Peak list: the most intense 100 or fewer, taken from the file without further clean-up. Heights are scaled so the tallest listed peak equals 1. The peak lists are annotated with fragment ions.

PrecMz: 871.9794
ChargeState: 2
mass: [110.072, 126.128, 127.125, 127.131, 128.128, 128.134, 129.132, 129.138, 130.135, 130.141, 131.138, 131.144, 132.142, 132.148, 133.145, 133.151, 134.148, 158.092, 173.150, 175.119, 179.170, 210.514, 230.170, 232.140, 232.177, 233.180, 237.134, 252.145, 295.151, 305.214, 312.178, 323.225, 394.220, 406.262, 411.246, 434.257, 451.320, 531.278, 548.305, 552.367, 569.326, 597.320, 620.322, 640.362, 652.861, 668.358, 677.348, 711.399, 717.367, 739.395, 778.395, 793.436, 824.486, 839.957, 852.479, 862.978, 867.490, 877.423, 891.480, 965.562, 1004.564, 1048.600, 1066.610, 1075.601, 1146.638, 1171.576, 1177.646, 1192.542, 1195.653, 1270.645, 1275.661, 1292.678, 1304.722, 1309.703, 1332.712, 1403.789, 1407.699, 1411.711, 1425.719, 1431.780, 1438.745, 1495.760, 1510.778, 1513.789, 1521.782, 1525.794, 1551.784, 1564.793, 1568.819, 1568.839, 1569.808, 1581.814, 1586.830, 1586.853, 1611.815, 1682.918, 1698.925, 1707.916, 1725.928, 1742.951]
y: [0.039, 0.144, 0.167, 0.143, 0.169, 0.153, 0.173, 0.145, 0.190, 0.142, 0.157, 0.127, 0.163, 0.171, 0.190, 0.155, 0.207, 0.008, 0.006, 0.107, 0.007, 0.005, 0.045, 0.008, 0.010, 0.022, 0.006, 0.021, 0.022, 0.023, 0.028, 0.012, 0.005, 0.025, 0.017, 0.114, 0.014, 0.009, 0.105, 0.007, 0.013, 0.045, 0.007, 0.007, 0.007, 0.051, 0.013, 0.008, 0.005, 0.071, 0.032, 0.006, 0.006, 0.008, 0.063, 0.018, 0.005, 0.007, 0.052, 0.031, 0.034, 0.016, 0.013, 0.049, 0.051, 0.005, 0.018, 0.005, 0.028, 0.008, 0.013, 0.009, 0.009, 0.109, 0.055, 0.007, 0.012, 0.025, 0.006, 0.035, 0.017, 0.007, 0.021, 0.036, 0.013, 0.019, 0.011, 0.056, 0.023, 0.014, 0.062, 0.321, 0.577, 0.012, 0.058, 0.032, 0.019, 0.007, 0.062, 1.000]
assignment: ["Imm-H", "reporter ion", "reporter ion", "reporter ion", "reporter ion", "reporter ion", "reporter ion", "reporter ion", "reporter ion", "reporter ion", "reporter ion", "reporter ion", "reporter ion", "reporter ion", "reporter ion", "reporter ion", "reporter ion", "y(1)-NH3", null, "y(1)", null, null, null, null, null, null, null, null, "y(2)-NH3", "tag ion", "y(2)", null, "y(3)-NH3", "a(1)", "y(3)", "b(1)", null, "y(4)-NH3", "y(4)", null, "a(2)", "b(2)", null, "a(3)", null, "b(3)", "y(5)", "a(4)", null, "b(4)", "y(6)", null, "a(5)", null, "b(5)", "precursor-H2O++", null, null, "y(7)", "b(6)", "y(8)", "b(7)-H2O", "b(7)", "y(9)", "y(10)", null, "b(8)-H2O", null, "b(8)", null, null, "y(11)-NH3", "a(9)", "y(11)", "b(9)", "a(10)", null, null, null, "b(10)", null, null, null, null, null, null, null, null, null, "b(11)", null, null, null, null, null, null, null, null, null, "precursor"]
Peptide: [+304.2071]-EYAAILTEHVHR
Confidence in the match: high
Modified residues: a TMTpro tag on the N-terminus; Chemical formula: C72[13C]7H124N20[15N]2O22; Mass error: +0.4 ppm; Explained intensity: 75%; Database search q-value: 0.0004; Organism: Python bivittatus

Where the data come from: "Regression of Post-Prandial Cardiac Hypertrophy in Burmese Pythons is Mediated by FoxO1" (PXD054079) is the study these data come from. The sample was sourced from Python bivittatus. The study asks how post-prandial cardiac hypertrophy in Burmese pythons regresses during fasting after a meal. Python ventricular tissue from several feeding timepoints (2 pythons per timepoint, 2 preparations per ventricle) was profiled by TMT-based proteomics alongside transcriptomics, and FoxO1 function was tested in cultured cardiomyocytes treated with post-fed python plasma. Ventricle lysed in SDS buffer, reduced/alkylated, SP3 digestion with Lys-C/trypsin, TMTpro 16-plex labelling, high-pH reversed-phase fractionation into 12 fractions, nano C18 LC on Q Exactive HF-X, HCD MS2 data-dependent top-15. The digest was prepared with trypsin. The mass spectrometer used for acquisition was Q Exactive HF-X. Processing: isotope clusters collapsed and converted to charge 1; other peaks left as measured.